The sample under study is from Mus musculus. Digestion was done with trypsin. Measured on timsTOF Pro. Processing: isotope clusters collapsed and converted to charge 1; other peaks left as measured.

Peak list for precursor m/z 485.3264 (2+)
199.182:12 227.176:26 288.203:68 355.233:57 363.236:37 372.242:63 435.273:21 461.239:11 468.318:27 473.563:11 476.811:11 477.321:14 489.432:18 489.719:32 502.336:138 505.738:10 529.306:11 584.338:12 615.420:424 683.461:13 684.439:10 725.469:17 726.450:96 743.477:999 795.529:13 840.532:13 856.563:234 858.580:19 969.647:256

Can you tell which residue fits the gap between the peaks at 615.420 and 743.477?
The interval measures 128.057 and matches glutamine (Q), residue mass 128.059.

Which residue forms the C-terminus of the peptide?
It is arginine (R).

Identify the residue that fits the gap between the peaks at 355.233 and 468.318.
A gap of 113.085 fits leucine or isoleucine (L/I), residue mass 113.084.

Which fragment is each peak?
y(2) = 288.20, y(3) = 502.34, y(4) = 615.42, y(5) = 743.48, y(5)(2+) = 372.24, y(6) = 856.56, b(2) = 227.18, b(3) = 355.23, b(4) = 468.32, b(6) = 795.53, y(5)-NH3 = 726.45, a(2) = 199.18, p-NH3(2+) = 476.81, p = 969.65

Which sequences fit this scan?
  LLQLK[hydroxyisobutyryl]LR 0.90

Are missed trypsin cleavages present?
The peptide contains none.